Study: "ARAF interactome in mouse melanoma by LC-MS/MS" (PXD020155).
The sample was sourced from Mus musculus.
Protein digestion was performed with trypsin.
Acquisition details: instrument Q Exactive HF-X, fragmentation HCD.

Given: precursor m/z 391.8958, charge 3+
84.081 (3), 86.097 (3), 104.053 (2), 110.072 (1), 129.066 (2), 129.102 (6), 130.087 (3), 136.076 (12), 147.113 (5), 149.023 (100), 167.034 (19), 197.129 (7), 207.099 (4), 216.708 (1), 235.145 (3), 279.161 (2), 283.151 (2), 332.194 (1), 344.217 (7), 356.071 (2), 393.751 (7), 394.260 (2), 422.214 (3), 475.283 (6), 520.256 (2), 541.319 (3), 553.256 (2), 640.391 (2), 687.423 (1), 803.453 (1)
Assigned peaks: [(147.113, "y1"), (687.423, "y6"), (344.217, "y6^2"), (393.751, "y7^2"), (475.283, "y8^2"), (129.102, "y1-H2O"), (130.087, "y1-NH3"), (197.129, "a2"), (84.081, "immonium K-NH3"), (86.097, "immonium L/I"), (136.076, "immonium Y")]
ID: [Gln->pyro-Glu]-QIYVGRAQKK (strong, 90%)
Chemical formula: C53H88N16O14
Share of listed intensity explained: 28%
Cleavages seen: 4 of 9
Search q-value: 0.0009
Order not fixed by the main ion series: Q1-I2, G5-K9